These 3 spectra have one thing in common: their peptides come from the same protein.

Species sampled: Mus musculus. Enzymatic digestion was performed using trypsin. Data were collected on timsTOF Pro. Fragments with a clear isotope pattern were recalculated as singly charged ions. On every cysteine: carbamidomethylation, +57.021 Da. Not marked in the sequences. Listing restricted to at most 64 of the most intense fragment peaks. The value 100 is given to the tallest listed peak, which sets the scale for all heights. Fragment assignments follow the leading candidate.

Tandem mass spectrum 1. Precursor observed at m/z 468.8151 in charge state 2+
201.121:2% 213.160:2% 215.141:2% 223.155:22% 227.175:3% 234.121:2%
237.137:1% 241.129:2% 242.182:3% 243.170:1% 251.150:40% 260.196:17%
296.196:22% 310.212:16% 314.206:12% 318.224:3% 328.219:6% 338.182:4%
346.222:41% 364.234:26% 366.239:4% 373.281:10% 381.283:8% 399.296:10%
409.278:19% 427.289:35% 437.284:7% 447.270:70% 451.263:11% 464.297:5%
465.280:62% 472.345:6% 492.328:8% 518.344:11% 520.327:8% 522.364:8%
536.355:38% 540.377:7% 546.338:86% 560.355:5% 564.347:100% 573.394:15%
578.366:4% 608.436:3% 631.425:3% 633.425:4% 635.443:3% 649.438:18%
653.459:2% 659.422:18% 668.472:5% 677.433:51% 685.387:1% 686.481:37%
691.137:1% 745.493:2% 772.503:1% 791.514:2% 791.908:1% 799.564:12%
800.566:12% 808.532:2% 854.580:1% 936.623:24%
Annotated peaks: 260.196 [y2 +LK], 373.281 [y3 +L], 472.345 [y4 +V], 573.394 [y5 +T], 686.481 [y6 +L], 799.564 [y7 +L], 251.150 [b2 +HL], 364.234 [b3 +L], 465.280 [b4 +T], 564.347 [b5 +V], 677.433 [b6 +L], 243.170 [y2-17], 668.472 [y6-18], 346.222 [b3-18], 447.270 [b4-18], 546.338 [b5-18], 659.422 [b6-18], 772.503 [b7-18], 223.155 [a2], 437.284 [a4], 536.355 [a5], 649.438 [a6], 936.623 [precursor], 201.121 [internal TV], 213.160 [internal VL], 227.175 [internal LL], 296.196 [internal LTV-18], 314.206 [internal LTV], 427.289 [internal LLTV]
Possible peptides:
  HLLTVLLK (confidence 0.99)

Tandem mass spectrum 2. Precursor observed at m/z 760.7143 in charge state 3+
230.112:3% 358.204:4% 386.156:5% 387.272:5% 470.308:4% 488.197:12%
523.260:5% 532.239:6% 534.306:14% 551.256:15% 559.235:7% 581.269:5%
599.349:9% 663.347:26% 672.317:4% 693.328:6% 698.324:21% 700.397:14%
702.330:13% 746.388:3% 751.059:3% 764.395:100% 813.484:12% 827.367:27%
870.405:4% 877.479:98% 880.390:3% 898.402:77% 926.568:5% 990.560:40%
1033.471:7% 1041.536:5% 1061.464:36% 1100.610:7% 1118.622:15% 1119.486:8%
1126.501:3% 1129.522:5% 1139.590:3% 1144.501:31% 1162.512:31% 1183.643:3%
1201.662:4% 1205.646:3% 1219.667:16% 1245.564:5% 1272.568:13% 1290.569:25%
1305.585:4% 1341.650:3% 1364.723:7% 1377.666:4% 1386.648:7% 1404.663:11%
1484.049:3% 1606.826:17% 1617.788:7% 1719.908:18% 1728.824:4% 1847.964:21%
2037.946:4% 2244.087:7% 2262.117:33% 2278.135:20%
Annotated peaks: 387.272 [y3 +VLR], 534.306 [y4 +M(ox)], 663.347 [y5 +E], 764.395 [y6 +T], 877.479 [y7 +L], 990.560 [y8 +L], 1118.622 [y9 +Q], 1219.667 [y10 +T], 551.256 [b6], 698.324 [b7 +F], 827.367 [b8 +E], 898.402 [b9 +A], 1061.464 [b10 +Y], 1162.512 [b11 +T], 1290.569 [b12 +Q], 702.330 [b13^2 +L], 1617.788 [b15 +LT], 470.308 [y4-64], 599.349 [y5-64], 700.397 [y6-64], 746.388 [y6-18], 813.484 [y7-64], 926.568 [y8-64], 1100.610 [y9-18], 1201.662 [y10-18], 1364.723 [y11-18], 880.390 [b9-18], 1144.501 [b11-18], 1272.568 [b12-18], 693.328 [b13-18^2], 1728.824 [b16-18], 523.260 [a6], 870.405 [a9], 1033.471 [a10], 230.112 [internal TQ]
Possible peptides:
  GHAADVFEAYTQLLTEM(ox)VLR (confidence 0.99)

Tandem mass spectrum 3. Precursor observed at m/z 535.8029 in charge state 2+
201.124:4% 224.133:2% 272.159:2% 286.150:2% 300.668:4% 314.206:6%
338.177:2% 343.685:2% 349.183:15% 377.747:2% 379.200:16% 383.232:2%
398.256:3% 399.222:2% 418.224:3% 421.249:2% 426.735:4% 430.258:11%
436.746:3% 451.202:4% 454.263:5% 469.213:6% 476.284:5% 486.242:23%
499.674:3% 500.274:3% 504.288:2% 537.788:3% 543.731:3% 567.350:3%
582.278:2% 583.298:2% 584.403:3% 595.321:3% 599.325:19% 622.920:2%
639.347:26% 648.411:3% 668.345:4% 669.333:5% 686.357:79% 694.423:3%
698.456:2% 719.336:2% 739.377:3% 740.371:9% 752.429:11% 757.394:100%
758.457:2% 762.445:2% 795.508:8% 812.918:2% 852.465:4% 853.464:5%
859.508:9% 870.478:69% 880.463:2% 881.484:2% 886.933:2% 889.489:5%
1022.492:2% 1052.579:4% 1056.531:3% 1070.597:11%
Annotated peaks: 349.183 [y3 +SSR], 486.242 [y4 +H], 599.325 [y5 +L], 686.357 [y6 +S], 343.685 [y6^2], 757.394 [y7 +A], 379.200 [y7^2], 870.478 [y8 +L], 201.124 [b2 +SL], 314.206 [b3 +L], 469.213 [y4-17], 668.345 [y6-18], 669.333 [y6-17], 739.377 [y7-18], 740.371 [y7-17], 852.465 [y8-18], 426.735 [y8-18^2], 454.263 [b5-18], 567.350 [b6-18], 1070.597 [precursor], 272.159 [internal LAS]
Possible peptides:
  SLLASLHSSR (confidence 0.99)

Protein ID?
E3 ubiquitin-protein ligase UBR4 (Ubr4, A2AN08).